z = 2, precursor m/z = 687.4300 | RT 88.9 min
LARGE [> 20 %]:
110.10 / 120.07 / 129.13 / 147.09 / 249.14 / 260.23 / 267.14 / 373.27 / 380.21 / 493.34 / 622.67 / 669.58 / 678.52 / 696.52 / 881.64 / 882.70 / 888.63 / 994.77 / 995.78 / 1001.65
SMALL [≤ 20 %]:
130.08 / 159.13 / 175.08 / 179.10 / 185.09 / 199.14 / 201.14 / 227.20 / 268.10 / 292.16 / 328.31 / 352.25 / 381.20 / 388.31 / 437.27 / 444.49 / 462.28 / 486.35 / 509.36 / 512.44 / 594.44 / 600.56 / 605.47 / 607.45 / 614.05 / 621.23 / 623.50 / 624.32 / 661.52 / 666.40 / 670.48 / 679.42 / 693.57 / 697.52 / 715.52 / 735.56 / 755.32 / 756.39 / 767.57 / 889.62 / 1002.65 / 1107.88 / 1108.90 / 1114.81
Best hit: [+42.0106]-SHLLNAPIILLK (0.99)
Molecular formula: C65H112N16O16
Precursor error: +0.9 ppm
Intensity explained: 64%
Bonds covered: 10 of 11
From protein: T-complex protein 1 subunit eta (TGME49_297500, S8FBF9)
Protein positions: 2-13
Organism: Toxoplasma gondii
Measured neutral mass: 1372.845 Da
What each peak is:
mz,ion
110.10,imm(H)
129.13,y1-H2O
130.08,b1
147.09,y1
249.14,b2-H2O
260.23,y2
267.14,b2
352.25,a3
373.27,y3
380.21,b3
381.20,b3 M+1
486.35,y4
493.34,b4
607.45,b5
678.52,parent-H2O²⁺
696.52,y6
697.52,y6 M+1
767.57,y7
881.64,y8
882.70,y8 M+1
888.63,b8
889.62,b8 M+1
994.77,y9
995.78,y9 M+1
1001.65,b9
1002.65,b9 M+1
1107.88,y10
1108.90,y10 M+1
1114.81,b10

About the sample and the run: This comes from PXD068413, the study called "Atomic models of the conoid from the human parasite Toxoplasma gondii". Source species: Toxoplasma gondii. Isolated conoid preparation run on 12% Bis-Tris SDS-PAGE, lanes cut into three sections and pooled, in-gel trypsin digestion; 2 h gradient on C18 CSH nanocolumn, Orbitrap Eclipse OT-IT-HCD. Proteolytic enzyme: trypsin. The instrument in this experiment was Orbitrap Eclipse. Fragment m/z values are accurate only to about 0.5.